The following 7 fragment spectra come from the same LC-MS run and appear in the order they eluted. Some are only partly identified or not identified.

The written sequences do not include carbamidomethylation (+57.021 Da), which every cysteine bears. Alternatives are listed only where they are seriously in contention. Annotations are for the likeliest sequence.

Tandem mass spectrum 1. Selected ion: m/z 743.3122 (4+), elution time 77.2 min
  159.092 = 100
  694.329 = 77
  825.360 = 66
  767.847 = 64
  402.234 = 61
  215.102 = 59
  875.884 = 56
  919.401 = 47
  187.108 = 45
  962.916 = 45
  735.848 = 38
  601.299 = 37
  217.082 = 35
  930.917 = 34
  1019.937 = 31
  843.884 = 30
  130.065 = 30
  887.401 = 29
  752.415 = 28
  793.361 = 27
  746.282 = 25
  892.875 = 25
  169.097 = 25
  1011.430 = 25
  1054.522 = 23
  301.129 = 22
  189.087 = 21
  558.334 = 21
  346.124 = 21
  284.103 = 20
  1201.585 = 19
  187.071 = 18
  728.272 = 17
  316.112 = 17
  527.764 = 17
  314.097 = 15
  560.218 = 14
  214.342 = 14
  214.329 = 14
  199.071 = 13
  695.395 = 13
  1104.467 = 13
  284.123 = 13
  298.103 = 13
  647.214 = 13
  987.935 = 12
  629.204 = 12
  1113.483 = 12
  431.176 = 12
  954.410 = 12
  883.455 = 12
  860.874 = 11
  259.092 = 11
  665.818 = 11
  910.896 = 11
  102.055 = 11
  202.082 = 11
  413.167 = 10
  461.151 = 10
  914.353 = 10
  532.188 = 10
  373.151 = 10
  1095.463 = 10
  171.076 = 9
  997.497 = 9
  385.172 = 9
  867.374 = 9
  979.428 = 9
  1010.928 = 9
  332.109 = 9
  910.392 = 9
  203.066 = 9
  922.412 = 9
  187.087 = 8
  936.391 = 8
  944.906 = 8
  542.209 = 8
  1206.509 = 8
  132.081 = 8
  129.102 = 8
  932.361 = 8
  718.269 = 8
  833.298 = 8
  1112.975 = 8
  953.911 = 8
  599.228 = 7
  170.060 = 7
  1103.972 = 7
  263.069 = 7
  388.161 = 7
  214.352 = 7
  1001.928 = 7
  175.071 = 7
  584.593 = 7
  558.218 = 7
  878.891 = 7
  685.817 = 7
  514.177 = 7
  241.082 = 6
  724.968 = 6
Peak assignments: -
Proposed sequence: no reliable match

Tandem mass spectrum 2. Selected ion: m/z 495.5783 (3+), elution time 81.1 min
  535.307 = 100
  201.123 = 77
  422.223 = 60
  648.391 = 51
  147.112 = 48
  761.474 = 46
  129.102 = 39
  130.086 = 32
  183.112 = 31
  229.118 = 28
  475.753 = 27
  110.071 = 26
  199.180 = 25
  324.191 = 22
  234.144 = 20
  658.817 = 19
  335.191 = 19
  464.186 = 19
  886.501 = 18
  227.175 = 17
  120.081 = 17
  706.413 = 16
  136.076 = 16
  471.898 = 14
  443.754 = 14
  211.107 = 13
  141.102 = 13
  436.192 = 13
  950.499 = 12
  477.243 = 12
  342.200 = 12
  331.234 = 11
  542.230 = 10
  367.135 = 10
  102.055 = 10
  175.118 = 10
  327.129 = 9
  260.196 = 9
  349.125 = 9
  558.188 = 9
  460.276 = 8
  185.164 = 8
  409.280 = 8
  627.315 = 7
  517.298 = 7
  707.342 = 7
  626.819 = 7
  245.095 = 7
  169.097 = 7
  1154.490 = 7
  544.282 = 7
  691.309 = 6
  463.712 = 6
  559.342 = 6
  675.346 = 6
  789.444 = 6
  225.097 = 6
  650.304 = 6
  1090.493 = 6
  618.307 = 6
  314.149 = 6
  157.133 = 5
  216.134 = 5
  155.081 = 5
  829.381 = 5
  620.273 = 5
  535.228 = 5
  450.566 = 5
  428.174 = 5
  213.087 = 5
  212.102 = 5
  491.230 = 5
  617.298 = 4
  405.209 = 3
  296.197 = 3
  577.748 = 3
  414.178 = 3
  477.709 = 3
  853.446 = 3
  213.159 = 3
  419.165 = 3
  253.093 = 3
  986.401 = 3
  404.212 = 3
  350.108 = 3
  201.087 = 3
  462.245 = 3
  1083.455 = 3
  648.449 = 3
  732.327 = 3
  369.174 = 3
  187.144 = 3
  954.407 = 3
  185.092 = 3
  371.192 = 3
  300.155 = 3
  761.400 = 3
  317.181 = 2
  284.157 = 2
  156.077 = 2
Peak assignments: -
Proposed sequence: no peptide assigned

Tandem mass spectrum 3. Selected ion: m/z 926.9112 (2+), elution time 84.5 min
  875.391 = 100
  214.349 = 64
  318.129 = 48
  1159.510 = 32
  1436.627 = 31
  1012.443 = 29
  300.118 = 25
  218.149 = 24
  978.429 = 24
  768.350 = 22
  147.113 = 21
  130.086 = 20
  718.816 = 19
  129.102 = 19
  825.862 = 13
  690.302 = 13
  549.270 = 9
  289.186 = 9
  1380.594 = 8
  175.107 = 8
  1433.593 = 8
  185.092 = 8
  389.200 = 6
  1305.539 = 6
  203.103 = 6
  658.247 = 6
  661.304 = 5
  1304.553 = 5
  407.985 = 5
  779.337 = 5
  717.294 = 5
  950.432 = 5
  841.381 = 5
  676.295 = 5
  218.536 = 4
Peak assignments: 147.113 [y1] | 218.149 [y2] | 289.186 [y3] | 549.270 [y5] | 875.391 [y8] | 1012.443 [y9] | 1159.510 [y10] | 690.302 [y12++] | 1436.627 [y13] | 718.816 [y13++] | 768.350 [y14++] | 825.862 [y15++] | 129.102 [y1-H2O] | 130.086 [y1-NH3] | 658.247 [internal PNDEMA]
Proposed sequence: AQ(deam)DVGGYFHPNDEMAAK isolated at M+2
ID confidence: 0.60
Runners-up: AQDVGGYFHPNDEMAAK isolated at M+3 (confidence 0.30)
Either deamidation, or the instrument picked a heavier isotope.

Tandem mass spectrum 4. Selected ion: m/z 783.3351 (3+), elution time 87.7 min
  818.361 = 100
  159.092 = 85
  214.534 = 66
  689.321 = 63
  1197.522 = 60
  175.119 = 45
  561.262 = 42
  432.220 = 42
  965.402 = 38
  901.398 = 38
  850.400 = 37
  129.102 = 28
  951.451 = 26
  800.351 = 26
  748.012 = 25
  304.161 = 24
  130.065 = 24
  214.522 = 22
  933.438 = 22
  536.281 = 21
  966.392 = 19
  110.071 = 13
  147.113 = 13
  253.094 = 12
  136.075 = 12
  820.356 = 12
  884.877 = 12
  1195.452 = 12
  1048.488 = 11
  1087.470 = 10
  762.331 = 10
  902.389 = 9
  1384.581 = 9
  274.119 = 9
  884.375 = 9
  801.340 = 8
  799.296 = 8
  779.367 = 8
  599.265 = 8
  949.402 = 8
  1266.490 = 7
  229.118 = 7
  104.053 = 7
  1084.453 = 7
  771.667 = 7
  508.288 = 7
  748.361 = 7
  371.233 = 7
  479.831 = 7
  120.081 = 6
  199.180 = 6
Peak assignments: -
Proposed sequence: unknown

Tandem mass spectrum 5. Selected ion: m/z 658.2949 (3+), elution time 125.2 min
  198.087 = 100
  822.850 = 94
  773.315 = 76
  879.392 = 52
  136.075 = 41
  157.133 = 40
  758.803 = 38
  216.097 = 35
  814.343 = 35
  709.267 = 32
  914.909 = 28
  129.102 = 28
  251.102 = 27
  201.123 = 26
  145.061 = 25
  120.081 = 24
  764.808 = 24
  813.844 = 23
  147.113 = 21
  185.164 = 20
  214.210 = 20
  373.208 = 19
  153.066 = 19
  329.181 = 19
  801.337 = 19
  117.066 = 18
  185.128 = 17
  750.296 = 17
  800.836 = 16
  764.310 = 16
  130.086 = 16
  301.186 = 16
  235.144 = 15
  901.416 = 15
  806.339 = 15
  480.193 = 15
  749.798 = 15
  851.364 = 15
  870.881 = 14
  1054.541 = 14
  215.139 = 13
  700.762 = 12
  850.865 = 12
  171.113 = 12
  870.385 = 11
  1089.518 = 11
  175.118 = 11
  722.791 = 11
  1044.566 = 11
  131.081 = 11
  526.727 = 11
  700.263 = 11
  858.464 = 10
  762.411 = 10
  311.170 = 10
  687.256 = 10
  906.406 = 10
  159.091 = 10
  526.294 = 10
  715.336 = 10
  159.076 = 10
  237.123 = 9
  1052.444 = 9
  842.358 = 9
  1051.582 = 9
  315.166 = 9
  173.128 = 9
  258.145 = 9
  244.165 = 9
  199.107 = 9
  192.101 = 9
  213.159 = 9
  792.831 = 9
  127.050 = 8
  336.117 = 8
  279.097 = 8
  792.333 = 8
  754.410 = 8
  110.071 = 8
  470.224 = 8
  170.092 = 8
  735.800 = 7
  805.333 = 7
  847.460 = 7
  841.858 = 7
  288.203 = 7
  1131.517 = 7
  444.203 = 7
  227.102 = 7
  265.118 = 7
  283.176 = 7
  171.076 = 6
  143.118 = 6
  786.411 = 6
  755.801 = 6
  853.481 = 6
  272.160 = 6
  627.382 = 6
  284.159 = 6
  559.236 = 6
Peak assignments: -
Proposed sequence: no reliable match

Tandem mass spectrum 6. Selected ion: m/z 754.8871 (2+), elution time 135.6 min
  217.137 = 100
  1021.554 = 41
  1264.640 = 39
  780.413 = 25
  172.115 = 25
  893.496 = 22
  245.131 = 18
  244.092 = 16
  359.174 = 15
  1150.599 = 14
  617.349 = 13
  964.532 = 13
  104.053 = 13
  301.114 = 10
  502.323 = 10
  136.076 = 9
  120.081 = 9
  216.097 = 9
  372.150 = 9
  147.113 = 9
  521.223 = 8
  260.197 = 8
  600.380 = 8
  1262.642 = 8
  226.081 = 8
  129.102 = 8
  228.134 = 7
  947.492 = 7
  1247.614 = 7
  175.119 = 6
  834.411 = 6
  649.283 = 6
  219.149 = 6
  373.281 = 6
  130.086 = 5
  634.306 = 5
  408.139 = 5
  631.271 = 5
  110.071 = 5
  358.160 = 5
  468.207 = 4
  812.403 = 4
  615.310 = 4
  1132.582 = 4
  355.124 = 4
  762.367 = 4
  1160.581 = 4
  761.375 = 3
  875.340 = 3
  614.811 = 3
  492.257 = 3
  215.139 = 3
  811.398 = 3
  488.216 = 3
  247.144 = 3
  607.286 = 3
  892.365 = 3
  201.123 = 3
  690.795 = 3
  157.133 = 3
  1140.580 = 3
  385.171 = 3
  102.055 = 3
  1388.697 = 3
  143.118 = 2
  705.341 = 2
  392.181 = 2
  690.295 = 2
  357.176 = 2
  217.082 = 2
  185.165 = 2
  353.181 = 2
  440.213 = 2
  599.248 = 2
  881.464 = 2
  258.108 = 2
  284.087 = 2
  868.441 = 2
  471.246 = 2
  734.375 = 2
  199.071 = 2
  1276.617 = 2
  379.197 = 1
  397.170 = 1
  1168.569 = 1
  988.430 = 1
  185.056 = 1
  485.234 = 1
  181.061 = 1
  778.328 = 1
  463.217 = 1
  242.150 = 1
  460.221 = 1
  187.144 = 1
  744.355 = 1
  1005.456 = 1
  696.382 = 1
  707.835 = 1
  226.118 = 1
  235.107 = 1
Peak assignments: -
Proposed sequence: none found

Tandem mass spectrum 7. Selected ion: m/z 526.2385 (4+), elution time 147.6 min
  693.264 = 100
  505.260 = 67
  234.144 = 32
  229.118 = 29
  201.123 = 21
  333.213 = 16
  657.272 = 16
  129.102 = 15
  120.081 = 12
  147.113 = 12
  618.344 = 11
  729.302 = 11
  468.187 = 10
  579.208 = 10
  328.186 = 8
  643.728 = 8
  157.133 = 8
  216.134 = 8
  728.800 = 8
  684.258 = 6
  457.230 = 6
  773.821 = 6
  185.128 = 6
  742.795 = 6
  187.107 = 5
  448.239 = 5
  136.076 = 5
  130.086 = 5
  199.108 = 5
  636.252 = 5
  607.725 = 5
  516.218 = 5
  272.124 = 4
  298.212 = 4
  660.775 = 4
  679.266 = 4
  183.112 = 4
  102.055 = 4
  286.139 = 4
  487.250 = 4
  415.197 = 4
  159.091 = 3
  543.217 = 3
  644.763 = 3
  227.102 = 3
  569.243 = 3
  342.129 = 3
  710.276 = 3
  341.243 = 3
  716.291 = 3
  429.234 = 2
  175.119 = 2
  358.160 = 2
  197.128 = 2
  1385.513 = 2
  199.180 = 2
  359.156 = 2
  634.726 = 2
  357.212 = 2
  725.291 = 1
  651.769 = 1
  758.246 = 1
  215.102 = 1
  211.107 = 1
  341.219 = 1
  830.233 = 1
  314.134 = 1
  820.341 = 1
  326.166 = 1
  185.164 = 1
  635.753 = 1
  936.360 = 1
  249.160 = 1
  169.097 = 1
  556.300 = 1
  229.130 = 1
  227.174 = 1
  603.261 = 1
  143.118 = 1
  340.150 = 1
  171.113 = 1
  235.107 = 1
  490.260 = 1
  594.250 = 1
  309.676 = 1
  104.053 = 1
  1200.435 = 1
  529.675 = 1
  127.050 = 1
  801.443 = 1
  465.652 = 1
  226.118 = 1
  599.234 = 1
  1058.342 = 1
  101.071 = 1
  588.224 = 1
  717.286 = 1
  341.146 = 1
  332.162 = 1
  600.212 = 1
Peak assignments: 147.113 [y1] | 725.291 [y13++] | 773.821 [y14++] | 229.118 [b2] | 328.186 [b3] | 457.230 [b4] | 556.300 [b5] | 820.341 [b7] | 129.102 [y1-H2O] | 130.086 [y1-NH3] | 716.291 [y13-H2O++] | 211.107 [b2-H2O] | 201.123 [a2] | 429.234 [a4] | 102.055 [Imm-E] | 104.053 [Imm-M] | 136.076 [Imm-Y]
Proposed sequence: VEVEVPEDYMGDVIGDVAK + a calcium ion in place of two protons (+37.947 Da) (site open)
ID confidence: 0.40
Runners-up: none close

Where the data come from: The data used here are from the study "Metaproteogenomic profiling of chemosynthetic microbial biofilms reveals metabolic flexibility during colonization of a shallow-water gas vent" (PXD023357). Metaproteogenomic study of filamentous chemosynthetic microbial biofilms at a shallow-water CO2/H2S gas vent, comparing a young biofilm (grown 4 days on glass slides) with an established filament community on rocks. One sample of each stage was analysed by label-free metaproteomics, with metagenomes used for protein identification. Sample conditions: organism: microbial mat metagenome (Epsilon- and Gammaproteobacteria); material: filamentous microbial biofilm; setting: shallow-water marine gas vent, about 3 m depth; extract: total protein, Laemmli buffer and urea, in-gel trypsin digest; method: label-free nanoLC-MS/MS, C18, Q Exactive HF, data-dependent acquisition. Digestion was done with trypsin.